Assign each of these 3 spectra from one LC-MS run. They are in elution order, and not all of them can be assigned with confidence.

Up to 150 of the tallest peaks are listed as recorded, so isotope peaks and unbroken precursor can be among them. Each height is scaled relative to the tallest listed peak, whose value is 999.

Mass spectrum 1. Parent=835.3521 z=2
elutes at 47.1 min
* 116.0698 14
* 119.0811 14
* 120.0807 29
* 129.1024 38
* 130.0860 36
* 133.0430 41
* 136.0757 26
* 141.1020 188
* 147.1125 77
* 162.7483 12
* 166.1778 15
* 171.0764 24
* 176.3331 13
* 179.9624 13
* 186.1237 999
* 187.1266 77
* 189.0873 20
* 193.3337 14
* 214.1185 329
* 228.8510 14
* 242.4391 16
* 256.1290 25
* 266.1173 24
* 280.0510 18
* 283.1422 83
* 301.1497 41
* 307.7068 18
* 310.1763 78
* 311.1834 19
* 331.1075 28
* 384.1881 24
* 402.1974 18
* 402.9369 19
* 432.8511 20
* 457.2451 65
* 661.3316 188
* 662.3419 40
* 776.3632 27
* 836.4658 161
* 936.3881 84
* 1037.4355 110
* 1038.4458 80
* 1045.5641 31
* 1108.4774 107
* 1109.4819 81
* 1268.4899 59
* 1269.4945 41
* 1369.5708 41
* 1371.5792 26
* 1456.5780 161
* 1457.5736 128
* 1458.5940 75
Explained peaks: 147.1125 (y1+) | 310.1763 (y2+) | 457.2451 (y3+) | 661.3316 (y5+) | 776.3632 (y6+) | 936.3881 (y7+) | 1037.4355 (y8+) | 1108.4774 (y9+) | 1268.4899 (y10+) | 1369.5708 (y11+) | 1456.5780 (y12+) | 214.1185 (b2+) | 301.1497 (b3+) | 402.1974 (b4+) | 129.1024 (y1-H2O+) | 130.0860 (y1-NH3+) | 283.1422 (b3-H2O+) | 384.1881 (b4-H2O+) | 186.1237 (a2+) | 171.0764 (int. ST-H2O) | 189.0873 (int. ST) | 120.0807 (imm F) | 133.0430 (imm C(cam)) | 136.0757 (imm Y) | 187.1266 (a2+ M+1) | 1038.4458 (y8+ M+1) | 1109.4819 (y9+ M+1) | 1269.4945 (y10+ M+1) | 1457.5736 (y12+ M+1)
Putative IDs:
- (cam)-GVSTC(cam)ATC(cam)DGFFYK - 65%
Measured neutral mass: 1668.690 Da

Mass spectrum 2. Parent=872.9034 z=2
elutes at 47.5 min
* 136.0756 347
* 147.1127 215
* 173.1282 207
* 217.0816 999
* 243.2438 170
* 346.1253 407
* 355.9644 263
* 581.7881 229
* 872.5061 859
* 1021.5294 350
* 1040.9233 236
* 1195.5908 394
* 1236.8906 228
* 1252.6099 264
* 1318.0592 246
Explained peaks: 147.1127 (y1+) | 1021.5294 (y9+) | 1195.5908 (y11+) | 1252.6099 (y12+) | 217.0816 (b2+) | 346.1253 (b3+) | 136.0756 (imm Y)
Putative IDs:
- TDEFGSSEYNQALGVK - 90%
Mass error: -1.7 ppm
Share of listed intensity explained: 55%
Measured neutral mass: 1743.792 Da

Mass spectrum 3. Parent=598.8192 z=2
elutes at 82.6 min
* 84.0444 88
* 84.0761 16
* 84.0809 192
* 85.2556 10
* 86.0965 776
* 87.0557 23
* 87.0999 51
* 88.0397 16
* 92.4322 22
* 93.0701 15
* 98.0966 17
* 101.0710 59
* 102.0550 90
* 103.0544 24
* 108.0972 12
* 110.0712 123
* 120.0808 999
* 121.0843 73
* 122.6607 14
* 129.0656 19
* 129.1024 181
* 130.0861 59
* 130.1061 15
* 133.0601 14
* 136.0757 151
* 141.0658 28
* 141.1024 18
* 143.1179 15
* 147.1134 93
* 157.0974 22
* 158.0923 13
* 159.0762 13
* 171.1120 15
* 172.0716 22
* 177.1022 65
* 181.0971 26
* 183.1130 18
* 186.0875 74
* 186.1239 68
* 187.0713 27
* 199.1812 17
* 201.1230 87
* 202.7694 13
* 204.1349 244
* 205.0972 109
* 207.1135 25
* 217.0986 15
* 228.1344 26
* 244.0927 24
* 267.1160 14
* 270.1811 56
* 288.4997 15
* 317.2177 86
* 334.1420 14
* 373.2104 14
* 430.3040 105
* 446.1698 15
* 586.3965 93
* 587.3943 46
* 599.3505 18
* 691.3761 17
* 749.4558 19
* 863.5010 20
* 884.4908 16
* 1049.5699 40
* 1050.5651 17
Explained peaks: 147.1134 (y1+) | 204.1349 (y2+) | 317.2177 (y3+) | 430.3040 (y4+) | 586.3965 (y6+) | 749.4558 (y7+) | 863.5010 (y8+) | 1049.5699 (y10+) | 205.0972 (b2+) | 334.1420 (b3+) | 129.1024 (y1-H2O+) | 130.0861 (y1-NH3+) | 186.1239 (y2-H2O+) | 177.1022 (a2+) | 143.1179 (int. LG-CO) | 157.0974 (int. GV) | 159.0762 (int. GE-CO) | 171.1120 (int. LG) | 187.0713 (int. GE) | 244.0927 (int. EN) | 270.1811 (int. GVL) | 84.0444 (imm E-H2O) | 84.0809 (imm K-NH3) | 86.0965 (imm L/I) | 87.0557 (imm N) | 102.0550 (imm E) | 120.0808 (imm F) | 136.0757 (imm Y) | 87.0999 (imm L/I M+1) | 121.0843 (imm F M+1) | 130.1061 (y1-H2O+ M+1) | 587.3943 (y6+ M+1) | 1050.5651 (y10+ M+1)
Putative IDs:
- FGENYGVLLGK - 99%
Mass error: +0.1 ppm
Share of listed intensity explained: 82%
Measured neutral mass: 1195.624 Da

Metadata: Recorded for this sample: organism: Helicobacter pylori. The digesting enzyme was trypsin.